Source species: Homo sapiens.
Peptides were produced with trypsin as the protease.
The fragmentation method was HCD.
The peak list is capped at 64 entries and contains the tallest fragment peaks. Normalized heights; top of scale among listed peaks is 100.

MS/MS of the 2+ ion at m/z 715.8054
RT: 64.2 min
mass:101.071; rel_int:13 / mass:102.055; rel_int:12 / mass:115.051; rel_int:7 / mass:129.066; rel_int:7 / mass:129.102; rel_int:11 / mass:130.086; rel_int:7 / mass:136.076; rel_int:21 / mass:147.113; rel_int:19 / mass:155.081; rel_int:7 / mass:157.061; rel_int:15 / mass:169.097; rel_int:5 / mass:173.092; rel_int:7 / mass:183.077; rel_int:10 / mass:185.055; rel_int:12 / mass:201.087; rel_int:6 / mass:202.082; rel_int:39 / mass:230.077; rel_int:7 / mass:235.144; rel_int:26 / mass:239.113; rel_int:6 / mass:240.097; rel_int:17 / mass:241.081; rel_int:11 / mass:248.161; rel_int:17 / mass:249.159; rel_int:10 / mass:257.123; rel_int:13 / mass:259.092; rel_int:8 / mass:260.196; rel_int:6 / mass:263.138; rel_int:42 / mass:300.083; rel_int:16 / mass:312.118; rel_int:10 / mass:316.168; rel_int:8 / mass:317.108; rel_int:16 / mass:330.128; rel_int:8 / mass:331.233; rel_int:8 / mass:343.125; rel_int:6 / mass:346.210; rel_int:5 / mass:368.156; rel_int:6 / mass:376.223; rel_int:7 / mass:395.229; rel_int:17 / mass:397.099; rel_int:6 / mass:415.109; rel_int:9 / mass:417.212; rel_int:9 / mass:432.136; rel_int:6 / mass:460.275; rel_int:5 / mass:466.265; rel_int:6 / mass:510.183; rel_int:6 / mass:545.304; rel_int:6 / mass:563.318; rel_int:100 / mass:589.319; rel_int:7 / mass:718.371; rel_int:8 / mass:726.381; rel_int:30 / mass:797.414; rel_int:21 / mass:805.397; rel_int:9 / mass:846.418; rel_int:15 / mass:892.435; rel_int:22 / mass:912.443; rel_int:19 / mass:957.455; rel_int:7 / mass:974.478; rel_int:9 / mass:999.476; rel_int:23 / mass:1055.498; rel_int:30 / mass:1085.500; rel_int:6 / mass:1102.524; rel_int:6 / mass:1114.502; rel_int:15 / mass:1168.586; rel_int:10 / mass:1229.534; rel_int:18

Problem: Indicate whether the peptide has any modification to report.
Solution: Nope.

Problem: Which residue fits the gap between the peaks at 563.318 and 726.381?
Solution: The gap equals 163.063 and corresponds to tyrosine (Y), which has a residue mass of 163.063.

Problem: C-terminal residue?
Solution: The residue is lysine (K).

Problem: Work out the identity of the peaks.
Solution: y1 +K at 147.11, y2 +T at 248.16, y3 +F at 395.23, y4 +A at 466.27, y5 +P at 563.32, y6 +Y at 726.38, y7 +A at 797.41, y8 +D at 912.44, y9 +S at 999.48, y10 +D at 1114.50, y11 +D at 1229.53, b2 +SN at 202.08, b3 +D at 317.11, b4 +D at 432.14, y1-H2O at 129.10, y1-NH3 at 130.09, y5-H2O at 545.30, b2-NH3 at 185.06, b3-NH3 at 300.08, b4-NH3 at 415.11, internal PA at 169.10, internal ND at 230.08, internal PAF at 316.17, internal PAFT at 417.21, imm. Y at 136.08

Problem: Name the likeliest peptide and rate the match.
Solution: {"SNDDSDAYPAFTK": "99%"}